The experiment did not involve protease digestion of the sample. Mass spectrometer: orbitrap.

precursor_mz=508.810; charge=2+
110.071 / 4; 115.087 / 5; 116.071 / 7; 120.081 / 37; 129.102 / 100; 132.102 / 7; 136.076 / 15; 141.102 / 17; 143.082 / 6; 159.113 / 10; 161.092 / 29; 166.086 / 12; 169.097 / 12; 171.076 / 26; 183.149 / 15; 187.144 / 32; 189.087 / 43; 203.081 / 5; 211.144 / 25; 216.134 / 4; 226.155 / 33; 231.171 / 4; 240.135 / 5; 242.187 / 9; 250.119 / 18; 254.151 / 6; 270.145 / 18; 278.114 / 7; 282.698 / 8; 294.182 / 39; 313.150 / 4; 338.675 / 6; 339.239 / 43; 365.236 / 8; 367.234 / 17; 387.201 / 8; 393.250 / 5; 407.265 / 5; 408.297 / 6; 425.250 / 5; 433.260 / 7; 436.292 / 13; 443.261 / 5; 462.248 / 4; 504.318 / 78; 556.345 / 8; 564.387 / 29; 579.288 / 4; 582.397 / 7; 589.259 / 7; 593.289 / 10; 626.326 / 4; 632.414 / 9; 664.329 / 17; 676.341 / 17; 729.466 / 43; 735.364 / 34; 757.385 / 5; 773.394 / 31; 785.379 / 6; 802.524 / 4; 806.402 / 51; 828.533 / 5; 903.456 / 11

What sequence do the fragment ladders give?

The uncharged mass of the precursor at m/z 508.810 (2+) is 1015.605 Da.

Reading from the C-terminal end, the y series starts at water plus a proton (19.018):
y1 166.086: +147.068 = F
y2 294.182: +128.096 = K
y3 407.265: +113.083 = L/I
y4 504.318: +97.053 = P
y5 632.414: +128.096 = K
y6 729.466: +97.052 = P
y7 828.533: +99.067 = V
Remaining mass between the last y ion and MH+: 188.08 = tentatively G + M, or S + T, order unknown

Sequence with mass gaps: [gap 188.08]VPKPLKF. L stands for leucine or isoleucine, which have the same mass.

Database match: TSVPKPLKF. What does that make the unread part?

The gap of 188.08 is TS, calculated 188.080.
Its calculated mass is 1015.607 Da, and the precursor gives 1015.605.

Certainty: high
Peak annotations:
120.081,Imm-F
161.092,a2
166.086,y1
171.076,b2-H2O
189.087,b2
270.145,b3-H2O
294.182,y2
339.239,int. KPL
365.236,y6++
407.265,y3
436.292,int. PKPL
504.318,y4
564.387,int. PKPLK
632.414,y5
729.466,y6
828.533,y7